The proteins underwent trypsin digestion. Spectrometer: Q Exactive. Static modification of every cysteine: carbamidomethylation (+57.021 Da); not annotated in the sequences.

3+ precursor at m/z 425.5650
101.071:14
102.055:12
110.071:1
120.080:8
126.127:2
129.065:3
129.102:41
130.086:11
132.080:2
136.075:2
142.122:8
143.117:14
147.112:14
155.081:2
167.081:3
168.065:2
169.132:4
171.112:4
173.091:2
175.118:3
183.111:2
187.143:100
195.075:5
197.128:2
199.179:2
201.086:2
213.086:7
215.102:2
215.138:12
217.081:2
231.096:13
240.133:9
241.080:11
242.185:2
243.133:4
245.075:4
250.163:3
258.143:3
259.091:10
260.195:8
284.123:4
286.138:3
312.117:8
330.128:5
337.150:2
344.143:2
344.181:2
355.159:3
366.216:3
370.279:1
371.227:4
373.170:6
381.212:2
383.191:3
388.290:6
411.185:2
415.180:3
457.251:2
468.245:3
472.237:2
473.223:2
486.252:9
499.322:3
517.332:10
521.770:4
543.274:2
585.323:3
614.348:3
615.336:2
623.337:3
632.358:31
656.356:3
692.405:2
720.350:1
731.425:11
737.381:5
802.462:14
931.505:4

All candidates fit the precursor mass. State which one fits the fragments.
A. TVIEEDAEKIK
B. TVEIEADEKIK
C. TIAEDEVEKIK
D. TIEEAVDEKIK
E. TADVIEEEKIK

(D)

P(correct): 0.99
Assigned peaks: 187.143 [a2]; 129.102 [y1-H2O]; 632.358 [y5]; 143.117 [AV-CO internal]; 147.112 [y1]; 802.462 [y7]; 231.096 [EE-CO internal]; 215.138 [b2]; 102.055 [E immonium]; 731.425 [y6]; 241.080 [EE-H2O internal]; 130.086 [y1-NH3]; 259.091 [EE internal]; 517.332 [y4]; 486.252 [DEKI internal]; 240.133 [EK-H2O internal]; 260.195 [y2]; 312.117 [EEA-H2O internal]; 373.170 [DEK internal]; 388.290 [y3]; 330.128 [EEA internal]; 521.770 [y9-H2O^2]; 171.112 [AV internal]; 245.075 [DE internal]; 243.133 [IE internal]; 371.227 [EKI internal]; 931.505 [y8]; 366.216 [y6^2]; 355.159 [DEK-H2O internal]; 250.163 [y4-H2O^2]; 258.143 [EK internal]; 415.180 [EAVD internal]; 614.348 [y5-H2O]; 499.322 [y4-H2O]; 286.138 [AVD internal]; 242.185 [y2-H2O]; 173.091 [EA-CO internal]; 457.251 [y8-H2O^2]; 197.128 [b2-H2O]; 472.237 [VDEK internal]; 344.143 [VDE internal]; 473.223 [b4]; 201.086 [EA internal]; 344.181 [b3]; 215.102 [VD internal]; 615.336 [y5-NH3]; 217.081 [DE-CO internal]; 370.279 [y3-H2O]